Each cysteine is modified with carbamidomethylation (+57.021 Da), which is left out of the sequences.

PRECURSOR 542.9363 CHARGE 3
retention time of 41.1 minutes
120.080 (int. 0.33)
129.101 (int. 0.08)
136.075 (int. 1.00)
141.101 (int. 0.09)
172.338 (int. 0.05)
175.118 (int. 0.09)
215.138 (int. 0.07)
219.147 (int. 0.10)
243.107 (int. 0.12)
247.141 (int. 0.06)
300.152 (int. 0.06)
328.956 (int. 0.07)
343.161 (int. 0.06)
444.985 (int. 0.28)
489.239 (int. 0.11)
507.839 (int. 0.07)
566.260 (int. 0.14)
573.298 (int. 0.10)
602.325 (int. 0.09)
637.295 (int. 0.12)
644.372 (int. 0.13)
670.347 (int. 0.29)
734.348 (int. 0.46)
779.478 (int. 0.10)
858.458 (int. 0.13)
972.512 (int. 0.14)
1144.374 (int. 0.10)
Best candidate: FVNQLQYPATGM(ox)NK [90%]
PTMs: oxidation on M12
Calculated monoisotopic mass: 1625.7872 Da
Intensity explained: 70%
Neutral mass: 1625.787 Da
Residues whose order the peaks leave open: F1-V2, N3-Q4, Q6-Y7, T10-K14
Peaks accounted for:
120.080 (int. 0.33) imm(F)
129.101 (int. 0.08) y1-H2O
136.075 (int. 1.00) imm(Y)
141.101 (int. 0.09) ?
172.338 (int. 0.05) ?
175.118 (int. 0.09) ?
215.138 (int. 0.07) ?
219.147 (int. 0.10) a2
243.107 (int. 0.12) NQ internal
247.141 (int. 0.06) b2
300.152 (int. 0.06) ?
328.956 (int. 0.07) ?
343.161 (int. 0.06) ?
444.985 (int. 0.28) ?
489.239 (int. 0.11) b4
507.839 (int. 0.07) ?
566.260 (int. 0.14) y5
573.298 (int. 0.10) y6-CH4SO
602.325 (int. 0.09) b5
637.295 (int. 0.12) y6
644.372 (int. 0.13) ?
670.347 (int. 0.29) y7-CH4SO
734.348 (int. 0.46) y7
779.478 (int. 0.10) ?
858.458 (int. 0.13) ?
972.512 (int. 0.14) b8-H2O
1144.374 (int. 0.10) ?

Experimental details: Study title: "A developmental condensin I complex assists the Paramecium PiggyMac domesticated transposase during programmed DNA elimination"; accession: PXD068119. Sampled organism(s): Paramecium tetraurelia. Protein cleavage by trypsin. Spectra were acquired on timsTOF Pro 2.